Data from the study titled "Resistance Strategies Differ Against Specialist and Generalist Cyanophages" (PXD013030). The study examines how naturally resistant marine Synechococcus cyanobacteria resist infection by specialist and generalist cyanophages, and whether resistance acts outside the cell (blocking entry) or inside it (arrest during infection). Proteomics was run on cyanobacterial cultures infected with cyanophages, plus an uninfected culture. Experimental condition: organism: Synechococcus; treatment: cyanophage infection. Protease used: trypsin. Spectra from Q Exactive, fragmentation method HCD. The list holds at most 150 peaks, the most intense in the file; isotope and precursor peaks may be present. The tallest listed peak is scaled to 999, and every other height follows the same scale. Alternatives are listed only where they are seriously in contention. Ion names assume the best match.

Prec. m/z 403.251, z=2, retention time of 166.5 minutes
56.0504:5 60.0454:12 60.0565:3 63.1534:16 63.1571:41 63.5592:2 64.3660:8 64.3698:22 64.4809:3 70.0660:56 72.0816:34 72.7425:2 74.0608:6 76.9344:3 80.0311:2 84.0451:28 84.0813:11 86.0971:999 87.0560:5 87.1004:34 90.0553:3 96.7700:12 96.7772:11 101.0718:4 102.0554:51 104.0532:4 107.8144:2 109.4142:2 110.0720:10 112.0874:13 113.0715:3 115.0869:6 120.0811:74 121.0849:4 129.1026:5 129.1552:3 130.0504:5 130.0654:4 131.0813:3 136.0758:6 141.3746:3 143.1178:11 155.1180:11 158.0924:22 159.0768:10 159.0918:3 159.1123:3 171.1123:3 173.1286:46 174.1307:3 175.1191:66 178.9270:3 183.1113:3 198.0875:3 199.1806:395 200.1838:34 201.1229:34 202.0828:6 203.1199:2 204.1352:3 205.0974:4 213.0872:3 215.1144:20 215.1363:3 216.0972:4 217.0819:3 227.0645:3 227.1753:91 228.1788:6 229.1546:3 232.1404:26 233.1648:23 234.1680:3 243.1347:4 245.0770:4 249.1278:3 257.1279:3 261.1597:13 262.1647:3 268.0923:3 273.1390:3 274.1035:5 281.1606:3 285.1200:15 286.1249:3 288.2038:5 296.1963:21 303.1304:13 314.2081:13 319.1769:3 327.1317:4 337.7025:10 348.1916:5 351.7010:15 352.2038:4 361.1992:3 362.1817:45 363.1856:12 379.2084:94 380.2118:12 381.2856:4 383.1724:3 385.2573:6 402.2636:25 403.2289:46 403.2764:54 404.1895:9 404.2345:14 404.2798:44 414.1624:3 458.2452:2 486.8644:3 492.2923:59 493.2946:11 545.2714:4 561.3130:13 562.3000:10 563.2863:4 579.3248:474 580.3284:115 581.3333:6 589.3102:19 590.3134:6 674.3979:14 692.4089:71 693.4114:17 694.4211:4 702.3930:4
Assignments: 175.1191 y1, 232.1404 y2, 379.2084 y3, 492.2923 y4, 579.3248 y5, 692.4089 y6, 227.1753 b2, 314.2081 b3, 158.0924 y1-NH3, 215.1144 y2-NH3, 361.1992 y3-H2O, 362.1817 y3-NH3, 561.3130 y5-H2O, 562.3000 y5-NH3, 281.1606 y5-H2O(2+), 674.3979 y6-H2O, 337.7025 y6-H2O(2+), 296.1963 b3-H2O, 199.1806 a2, 173.1286 internal LS-CO, 183.1113 internal LS-H2O, 201.1229 internal LS, 205.0974 internal FG, 233.1648 internal IF-CO, 261.1597 internal IF, 348.1916 internal SIF, 60.0454 imm(S), 86.0971 imm(L/I), 112.0874 imm(R-NH3), 120.0811 imm(F), 87.1004 imm(L/I) iso1, 121.0849 imm(F) iso1, 174.1307 internal LS-CO iso1, 200.1838 a2 iso1, 228.1788 b2 iso1, 234.1680 internal IF-CO iso1, 262.1647 internal IF iso1, 363.1856 y3-NH3 iso1, 380.2118 y3 iso1, 493.2946 y4 iso1, 580.3284 y5 iso1, 581.3333 y5 iso2, 693.4114 y6 iso1, 694.4211 y6 iso2
Peptide: LLSIFGR, probability 0.99
PTMs: none; Calculated mass: 804.4858 Da; Share of listed intensity explained: 79%; Backbone bonds with an ion: 6 of 6; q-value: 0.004; Cleavage: one end was not made by the enzyme; Order not fixed by the main ion series: none